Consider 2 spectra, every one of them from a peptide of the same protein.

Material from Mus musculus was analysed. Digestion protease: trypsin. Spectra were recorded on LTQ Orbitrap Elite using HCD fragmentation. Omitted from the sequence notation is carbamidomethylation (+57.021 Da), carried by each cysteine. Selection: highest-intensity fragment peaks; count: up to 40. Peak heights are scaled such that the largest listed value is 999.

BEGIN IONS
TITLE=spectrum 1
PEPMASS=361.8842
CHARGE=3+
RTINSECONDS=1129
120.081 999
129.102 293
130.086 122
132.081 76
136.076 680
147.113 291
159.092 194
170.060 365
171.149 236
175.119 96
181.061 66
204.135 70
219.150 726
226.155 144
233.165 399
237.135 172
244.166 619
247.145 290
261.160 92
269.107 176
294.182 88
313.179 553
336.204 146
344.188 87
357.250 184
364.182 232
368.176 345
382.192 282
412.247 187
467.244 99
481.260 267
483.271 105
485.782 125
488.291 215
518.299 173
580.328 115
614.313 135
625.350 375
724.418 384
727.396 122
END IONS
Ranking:
1. LFVVHMLPK	0.99
Annotation: [(120.081, "immonium F"), (129.102, "y1-H2O"), (130.086, "y1-NH3"), (147.113, "y1"), (219.150, "internal FV-CO"), (226.155, "y2-H2O"), (233.165, "a2"), (237.135, "internal VH"), (244.166, "y2"), (247.145, "internal FV"), (261.160, "b2"), (269.107, "internal HM"), (313.179, "y5²⁺"), (336.204, "internal VVH"), (357.250, "y3"), (368.176, "internal VHM"), (382.192, "internal HML"), (412.247, "y7²⁺"), (467.244, "internal VVHM"), (481.260, "internal VHML"), (483.271, "internal FVVH"), (485.782, "y8²⁺"), (488.291, "y4"), (625.350, "y5"), (724.418, "y6"), (727.396, "b6")]

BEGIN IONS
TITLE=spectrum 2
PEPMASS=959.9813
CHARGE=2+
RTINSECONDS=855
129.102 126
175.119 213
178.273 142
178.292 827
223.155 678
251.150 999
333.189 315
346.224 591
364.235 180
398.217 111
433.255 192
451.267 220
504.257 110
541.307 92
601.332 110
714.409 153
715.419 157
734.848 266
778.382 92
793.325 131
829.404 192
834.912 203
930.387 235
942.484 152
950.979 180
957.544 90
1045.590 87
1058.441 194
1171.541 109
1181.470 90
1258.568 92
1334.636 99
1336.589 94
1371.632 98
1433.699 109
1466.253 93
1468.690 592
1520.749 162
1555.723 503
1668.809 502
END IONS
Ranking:
1. HLLSPLSIQHQCGDSAR	0.99
Annotation: [(175.119, "y1"), (223.155, "a2"), (251.150, "b2"), (333.189, "y3"), (346.224, "b3-H2O"), (364.235, "b3"), (433.255, "b4-H2O"), (451.267, "b4"), (734.848, "y13²⁺"), (778.382, "y14²⁺"), (793.325, "y7"), (834.912, "y15²⁺"), (930.387, "y8"), (950.979, "precursor-H2O²⁺"), (1058.441, "y9"), (1171.541, "y10"), (1258.568, "y11"), (1371.632, "y12"), (1468.690, "y13"), (1555.723, "y14"), (1668.809, "y15")]

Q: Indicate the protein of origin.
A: Centrosomal protein of 72 kDa (Cep72, Q9D3R3).

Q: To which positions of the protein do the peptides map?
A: LFVVHMLPK (121-129), HLLSPLSIQHQCGDSAR (233-249).

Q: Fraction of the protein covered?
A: The coverage comes to 26 of 646 residues, or 4%.